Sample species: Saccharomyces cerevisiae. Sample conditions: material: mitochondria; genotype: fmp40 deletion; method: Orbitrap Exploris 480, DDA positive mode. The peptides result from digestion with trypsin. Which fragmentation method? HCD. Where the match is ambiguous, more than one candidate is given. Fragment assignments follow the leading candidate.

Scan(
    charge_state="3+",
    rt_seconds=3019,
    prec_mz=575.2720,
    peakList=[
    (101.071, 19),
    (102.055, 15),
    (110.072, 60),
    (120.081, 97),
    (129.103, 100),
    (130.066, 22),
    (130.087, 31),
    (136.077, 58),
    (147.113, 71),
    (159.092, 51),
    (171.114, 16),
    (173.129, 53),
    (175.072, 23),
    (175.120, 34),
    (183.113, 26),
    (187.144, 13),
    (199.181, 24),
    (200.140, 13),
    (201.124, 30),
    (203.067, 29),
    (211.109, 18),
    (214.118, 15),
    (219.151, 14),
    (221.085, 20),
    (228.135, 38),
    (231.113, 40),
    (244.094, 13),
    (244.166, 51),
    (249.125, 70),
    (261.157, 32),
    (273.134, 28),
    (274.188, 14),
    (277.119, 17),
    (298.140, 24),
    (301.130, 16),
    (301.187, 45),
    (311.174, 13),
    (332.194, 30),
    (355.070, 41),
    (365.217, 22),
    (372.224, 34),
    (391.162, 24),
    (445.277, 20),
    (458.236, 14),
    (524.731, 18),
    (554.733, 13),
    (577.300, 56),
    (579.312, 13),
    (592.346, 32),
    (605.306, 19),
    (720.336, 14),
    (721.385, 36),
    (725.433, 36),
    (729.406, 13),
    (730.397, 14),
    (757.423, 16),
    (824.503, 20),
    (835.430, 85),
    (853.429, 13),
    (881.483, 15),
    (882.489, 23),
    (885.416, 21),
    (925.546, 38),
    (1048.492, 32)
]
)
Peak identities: {"102.055": "a1", "110.072": "imm. H", "120.081": "imm. F", "129.103": "y1-H2O", "130.087": "y1-NH3", "136.077": "imm. Y", "147.113": "y1", "159.092": "imm. W", "183.113": "y3(2+)", "200.140": "y2-H2O", "201.124": "y2-NH3", "249.125": "a2", "277.119": "b2", "365.217": "y3", "577.300": "y5", "885.416": "y8", "1048.492": "y9"}
Suggested sequence: EFVNWYNGHPDFAK 90%
Chemical formula: C82H106N20O22
Precursor mass error: +8.8 ppm
Bond coverage: 6 of 13
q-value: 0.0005
Protein match: Probable NADPH:adrenodoxin oxidoreductase, mitochondrial (ARH1, P48360)
Residues: 144-157
Species: Saccharomyces cerevisiae
Measured neutral mass: 1722.794 Da
Probably mixed in: DSINEFLANK, 2+, precursor 575.79. Ions: b2 203.067, y2 261.157, y3 332.194, y4 445.277, y5 592.346, y6 721.385, y7 835.430